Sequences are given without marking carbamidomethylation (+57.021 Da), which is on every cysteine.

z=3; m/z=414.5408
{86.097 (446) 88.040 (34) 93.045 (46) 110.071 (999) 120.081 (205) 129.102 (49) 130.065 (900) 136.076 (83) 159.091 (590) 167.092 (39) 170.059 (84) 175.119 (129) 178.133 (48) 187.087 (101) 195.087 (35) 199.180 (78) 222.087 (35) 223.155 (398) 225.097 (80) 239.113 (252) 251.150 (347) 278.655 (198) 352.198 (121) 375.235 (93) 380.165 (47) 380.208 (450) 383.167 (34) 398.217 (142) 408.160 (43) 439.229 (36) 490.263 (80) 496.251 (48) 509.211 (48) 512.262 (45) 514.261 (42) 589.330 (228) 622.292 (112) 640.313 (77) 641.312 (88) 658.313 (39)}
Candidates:
  HIFWGSGSHTL (near certain, 99%)
PTMs: none; Elemental formula: C58H80N16O15; Theoretical neutral mass: 1240.5989 Da; Error: +1.3 ppm; Explained intensity: 62%; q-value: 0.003; Termini: one end was not made by the enzyme; Order not shown by the fragments: H1-I2, G7-L11
Identified fragments:
86.097	imm L/I
110.071	imm H
120.081	imm F
159.091	imm W
223.155	a2
225.097	int(SH)
239.113	int(HT)
251.150	b2
352.198	y3-H2O
380.208	b3-H2O
383.167	int(GSHT)
398.217	b3
439.229	y4-H2O
496.251	y5-H2O
514.261	y5
641.312	b5
658.313	y7

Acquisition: Proteolytic enzyme: trypsin. Run on Q Exactive Plus.